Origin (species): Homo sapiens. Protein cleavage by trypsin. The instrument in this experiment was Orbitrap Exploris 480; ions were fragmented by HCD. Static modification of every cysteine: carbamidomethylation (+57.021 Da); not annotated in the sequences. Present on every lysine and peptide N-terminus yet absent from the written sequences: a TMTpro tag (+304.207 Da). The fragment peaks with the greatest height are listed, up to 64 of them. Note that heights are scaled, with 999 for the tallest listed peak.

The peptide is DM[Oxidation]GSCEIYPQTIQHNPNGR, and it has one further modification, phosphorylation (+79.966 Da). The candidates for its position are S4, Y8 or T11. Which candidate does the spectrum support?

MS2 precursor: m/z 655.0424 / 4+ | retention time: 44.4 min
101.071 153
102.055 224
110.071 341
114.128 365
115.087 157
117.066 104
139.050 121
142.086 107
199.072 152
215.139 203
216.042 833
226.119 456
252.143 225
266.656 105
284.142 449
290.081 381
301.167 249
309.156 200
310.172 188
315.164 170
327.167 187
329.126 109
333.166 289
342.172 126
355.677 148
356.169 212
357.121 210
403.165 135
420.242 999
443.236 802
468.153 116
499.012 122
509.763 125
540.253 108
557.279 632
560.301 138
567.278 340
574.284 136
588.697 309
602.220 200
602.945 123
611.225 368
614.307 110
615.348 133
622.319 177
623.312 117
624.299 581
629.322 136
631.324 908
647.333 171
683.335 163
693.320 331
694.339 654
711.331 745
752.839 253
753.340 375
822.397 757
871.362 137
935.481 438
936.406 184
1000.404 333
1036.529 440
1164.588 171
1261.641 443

A modification at Y8 accounts for y11(2+) at 631.324, y9 at 1036.529 and y11 at 1261.641, whereas one at T11 does not. On the basis of b4 at 711.331, y12(2+) at 752.839 and b6 at 1000.404, the site that fits is Y8, not S4. The site turns out to be Y8: DM[Oxidation]GSCEIY[Phospho]PQTIQHNPNGR.

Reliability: very high, 99%
Annotated peaks: 101.071: imm. Q; 102.055: imm. E; 110.071: imm. H; 215.139: int. TI; 216.042: imm. Y(ph); 226.119: int. PQ; 290.081: int. CE; 309.156: int. PQT-H2O; 327.167: int. PQT; 329.126: int. IY[Phospho]-CO; 357.121: int. IY[Phospho]; 403.165: int. CEI; 420.242: b1; 443.236: y4; 509.763: y9-H2O(2+); 540.253: y5-NH3; 557.279: y5; 560.301: b3-CH4SO; 567.278: b2; 574.284: y10-NH3(2+); 622.319: y11-H2O(2+); 624.299: b3; 631.324: y11(2+); 647.333: b4-CH4SO; 683.335: a4; 693.320: b4-H2O; 694.339: y6; 711.331: b4; 752.839: y12(2+); 753.340: y12(2+) 13C; 822.397: y7; 871.362: b5; 935.481: y8; 936.406: b6-CH4SO; 1000.404: b6; 1036.529: y9; 1164.588: y10; 1261.641: y11